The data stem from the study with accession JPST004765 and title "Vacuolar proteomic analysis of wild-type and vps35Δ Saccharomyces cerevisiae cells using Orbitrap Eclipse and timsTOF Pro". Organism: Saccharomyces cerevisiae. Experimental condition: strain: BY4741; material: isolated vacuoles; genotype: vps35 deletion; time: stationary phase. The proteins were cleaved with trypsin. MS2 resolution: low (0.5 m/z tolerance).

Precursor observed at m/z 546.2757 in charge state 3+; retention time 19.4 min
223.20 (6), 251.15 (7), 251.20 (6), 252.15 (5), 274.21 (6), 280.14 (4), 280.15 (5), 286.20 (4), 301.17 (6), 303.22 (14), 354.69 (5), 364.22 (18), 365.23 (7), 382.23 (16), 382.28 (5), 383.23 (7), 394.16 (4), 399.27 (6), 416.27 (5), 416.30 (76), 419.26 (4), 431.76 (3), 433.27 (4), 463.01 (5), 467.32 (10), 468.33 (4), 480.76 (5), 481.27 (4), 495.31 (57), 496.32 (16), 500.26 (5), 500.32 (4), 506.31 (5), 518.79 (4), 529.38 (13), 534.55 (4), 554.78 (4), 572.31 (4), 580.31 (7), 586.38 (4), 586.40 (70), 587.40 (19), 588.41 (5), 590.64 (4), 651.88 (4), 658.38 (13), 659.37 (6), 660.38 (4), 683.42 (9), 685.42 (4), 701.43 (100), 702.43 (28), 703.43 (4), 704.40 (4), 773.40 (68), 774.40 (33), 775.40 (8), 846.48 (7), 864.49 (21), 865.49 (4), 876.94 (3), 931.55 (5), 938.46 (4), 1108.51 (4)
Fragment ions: 303.22 y2+ +QR | 416.30 y3+ +L | 529.38 y4+ +I | 586.40 y5+ +G | 701.43 y6+ +D | 864.49 y7+ +Y | 251.15 b2+ +HL | 382.23 b3+ +M | 495.31 b4+ +L | 658.38 b5+ +Y | 773.40 b6+ +D | 1108.51 b9+ +YDG | 554.78 b9++ | 286.20 y2-NH3+ | 399.27 y3-NH3+ | 683.42 y6-H2O+ | 846.48 y7-H2O+ | 364.22 b3-H2O+ | 223.20 a2+ | 467.32 a4+ | 496.32 b4+ M+1 | 587.40 y5+ M+1 | 659.37 b5+ M+1 | 702.43 y6+ M+1 | 774.40 b6+ M+1 | 865.49 y7+ M+1
Rank 1: HLMLYDYDGILQR (near certain)
Modified residues: none
Error: -1.6 ppm
Bonds covered: 10 of 12
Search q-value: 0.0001
Source protein: Dehydrodolichyl diphosphate synthase complex subunit NUS1 (NUS1, Q12063)
Location: 193-205
Taxon: Saccharomyces cerevisiae
Stretches of unproven order: H1-L2, Q12-R13